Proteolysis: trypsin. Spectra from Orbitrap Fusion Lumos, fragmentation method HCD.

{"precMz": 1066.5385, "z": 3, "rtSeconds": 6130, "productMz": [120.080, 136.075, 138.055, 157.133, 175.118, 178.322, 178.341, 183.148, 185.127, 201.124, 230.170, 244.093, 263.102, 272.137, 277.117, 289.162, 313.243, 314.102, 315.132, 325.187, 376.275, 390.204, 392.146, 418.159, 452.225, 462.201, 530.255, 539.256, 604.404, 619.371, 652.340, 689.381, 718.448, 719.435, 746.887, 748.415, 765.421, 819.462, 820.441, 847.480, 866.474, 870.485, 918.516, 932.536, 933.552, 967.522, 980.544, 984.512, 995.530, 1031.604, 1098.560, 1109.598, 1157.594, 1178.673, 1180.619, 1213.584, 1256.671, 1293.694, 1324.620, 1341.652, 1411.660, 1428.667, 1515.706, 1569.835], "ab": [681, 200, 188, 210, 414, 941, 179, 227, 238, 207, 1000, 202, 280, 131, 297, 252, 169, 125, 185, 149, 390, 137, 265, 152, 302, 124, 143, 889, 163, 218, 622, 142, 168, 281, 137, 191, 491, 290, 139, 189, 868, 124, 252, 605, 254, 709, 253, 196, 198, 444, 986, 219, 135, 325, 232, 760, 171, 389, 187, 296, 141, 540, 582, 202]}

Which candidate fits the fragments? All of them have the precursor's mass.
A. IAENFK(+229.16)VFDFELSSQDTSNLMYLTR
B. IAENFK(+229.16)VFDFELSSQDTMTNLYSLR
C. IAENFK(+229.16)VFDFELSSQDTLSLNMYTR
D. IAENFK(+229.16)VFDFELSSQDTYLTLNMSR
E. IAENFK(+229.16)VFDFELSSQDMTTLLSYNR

The answer is IAENFK(+229.16)VFDFELSSQDMTTLLSYNR, option E. Matched b and y ions stand at 12 for A, 14 for B, 13 for C, 12 for D and 18 for E.

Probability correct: 99%
Peak labels: {"175.12": "y1", "289.16": "y2", "452.23": "y3", "539.26": "y4", "652.34": "y5", "765.42": "y6", "866.47": "y7", "967.52": "y8", "1098.56": "y9", "1213.58": "y10", "1341.65": "y11", "1428.67": "y12", "1515.71": "y13", "185.13": "b2", "932.54": "b6", "1031.60": "b7", "1178.67": "b8", "1293.69": "b9", "272.14": "y2-NH3", "1324.62": "y11-NH3", "1411.66": "y12-NH3", "984.51": "b15-NH3(2+)", "157.13": "a2", "201.12": "internal LS", "244.09": "internal EN", "263.10": "internal FD", "277.12": "internal FE", "390.20": "internal FEL", "392.15": "internal DFE", "462.20": "internal AENF", "604.40": "internal FK(+229.16)V", "619.37": "internal NFK(+229.16)", "718.45": "internal NFK(+229.16)V", "748.42": "internal ENFK(+229.16)", "120.08": "imm(F)", "136.08": "imm(Y)", "230.17": "intact tag"}